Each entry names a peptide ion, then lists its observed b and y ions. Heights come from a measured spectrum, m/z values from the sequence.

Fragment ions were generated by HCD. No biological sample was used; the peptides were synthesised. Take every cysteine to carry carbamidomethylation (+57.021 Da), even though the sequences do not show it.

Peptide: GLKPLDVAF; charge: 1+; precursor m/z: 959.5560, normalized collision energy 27
237.123	20	y2
299.208	40	b3
396.261	50	b4
509.345	140	b5
624.372	410	b6
661.356	999	y6
723.440	579	b7
789.451	200	y7
794.477	400	b8

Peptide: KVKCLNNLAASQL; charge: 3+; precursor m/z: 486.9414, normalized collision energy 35
132.102	999	y1
228.171	180	b2
260.160	50	y2
356.266	50	b3
372.215	20	b6++
429.237	350	b7++
485.779	320	b8++
489.267	20	y5
516.296	50	b4
521.297	420	b9++
556.816	220	b10++
600.332	100	b11++
616.327	10	y11++
629.380	90	b5
664.361	20	b12++
743.423	130	b6
857.466	120	b7
970.550	70	b8
1041.587	80	b9
1112.625	20	b10

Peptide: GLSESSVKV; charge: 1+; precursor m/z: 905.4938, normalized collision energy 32
171.113	130	b2
246.181	999	y2
258.145	200	b3
345.250	210	y3
387.187	170	b4
432.282	220	y4
474.219	170	b5
519.314	330	y5
561.251	270	b6
660.320	130	b7
735.388	200	y7

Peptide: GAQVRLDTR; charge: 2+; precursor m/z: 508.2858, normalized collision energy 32
129.066	20	b2
175.119	70	y1
257.124	30	b3
276.167	999	y2
444.257	30	y7++
504.278	20	y4
512.294	30	b5
740.405	859	b7
841.453	20	b8

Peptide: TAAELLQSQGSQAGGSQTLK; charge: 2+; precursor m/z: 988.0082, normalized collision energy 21
147.113	150	y1
260.197	150	y2
361.245	250	y3
373.172	150	b4
486.256	450	b5
489.303	150	y4
576.335	150	y5
599.340	649	b6
633.357	200	y6
690.378	699	y7
727.398	549	b7
745.384	100	y15++
761.415	549	y8
801.926	150	y16++
814.430	250	b8
866.447	150	y17++
889.474	250	y9
901.966	250	y18++
942.489	350	b9
976.506	300	y10
999.511	200	b10
1033.527	949	y11
1086.543	150	b11
1161.586	400	y12
1214.601	200	b12
1248.618	999	y13
1285.638	300	b13
1342.660	50	b14
1376.676	599	y14
1486.713	50	b16
1489.760	300	y15
1602.845	100	y16
1614.772	100	b17
1828.904	50	b19

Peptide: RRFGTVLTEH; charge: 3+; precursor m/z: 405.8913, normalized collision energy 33
156.077	999	y1
157.108	20	b2++
285.119	20	y2
309.677	30	b5++
359.211	90	b6++
386.167	40	y3
415.753	120	b7++
466.277	100	b8++
499.251	20	y4
517.299	160	b4
530.799	180	b9++
717.415	20	b6

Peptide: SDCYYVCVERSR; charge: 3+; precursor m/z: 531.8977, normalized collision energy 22
203.066	200	b2
363.097	140	b3
403.701	60	y6++
453.235	160	y7++
526.160	10	b4
534.766	629	y8++
616.298	739	y9++
689.224	10	b5
696.313	999	y10++
753.827	100	y11++

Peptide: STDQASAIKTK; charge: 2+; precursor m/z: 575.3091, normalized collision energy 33
147.113	270	y1
189.087	549	b2
248.160	410	y2
304.114	160	b3
376.255	539	y3
423.756	60	y8++
432.173	150	b4
481.269	300	y9++
489.340	250	y4
503.210	120	b5
531.793	200	y10++
560.377	270	y5
647.409	899	y6
661.279	50	b7
718.446	999	y7
846.504	310	y8
961.531	619	y9
1062.579	40	y10

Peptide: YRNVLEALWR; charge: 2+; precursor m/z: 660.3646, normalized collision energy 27
175.119	949	y1
320.172	360	b2
361.198	160	y2
423.727	40	b7++
434.215	160	b3
474.282	40	y3
533.283	30	b4
545.319	999	y4
578.833	40	y9++
646.367	140	b5
674.362	270	y5
775.410	779	b6
787.446	440	y6
846.447	210	b7
886.515	250	y7
959.531	699	b8
1000.557	659	y8
1145.610	539	b9

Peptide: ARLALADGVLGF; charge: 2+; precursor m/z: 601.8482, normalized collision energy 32
166.086	370	y1
223.108	430	y2
228.146	10	b2
336.192	120	y3
356.211	20	b7++
384.722	50	b8++
412.267	20	b4
434.256	20	b9++
525.351	70	b5
596.388	60	b6
711.415	160	b7
768.436	529	b8
867.505	999	b9
980.589	350	b10
1037.610	140	b11

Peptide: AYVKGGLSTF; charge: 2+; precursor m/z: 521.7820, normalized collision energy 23
166.086	999	y1
235.108	509	b2
267.134	549	y2
334.176	140	b3
354.166	70	y3
388.719	20	b8++
404.732	30	y8++
462.271	10	b4
486.263	60	y9++
519.293	10	b5
576.314	20	b6
581.293	70	y6
689.398	280	b7
709.388	360	y7
776.430	490	b8
808.456	899	y8
877.478	779	b9
971.520	30	y9

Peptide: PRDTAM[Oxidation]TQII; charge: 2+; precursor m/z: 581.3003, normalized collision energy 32
132.102	140	y1
245.186	280	y2
254.161	60	b2
271.140	40	b5++
344.658	519	b6++
369.188	40	b3
395.182	270	b7++
459.211	420	b8++
470.236	70	b4
515.753	80	b9++
541.273	410	b5
688.308	699	b6
789.356	300	b7
917.415	999	b8
1030.499	110	b9

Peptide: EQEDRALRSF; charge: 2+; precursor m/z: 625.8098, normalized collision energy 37
166.086	526	y1
253.118	289	y2
258.108	237	b2
375.224	999	y6++
409.219	237	y3
432.738	552	y7++
497.259	79	y8++
499.754	552	b8++
522.303	289	y4
543.270	894	b9++
561.289	473	y9++
593.341	579	y5
658.279	131	b5
729.316	79	b6
842.400	184	b7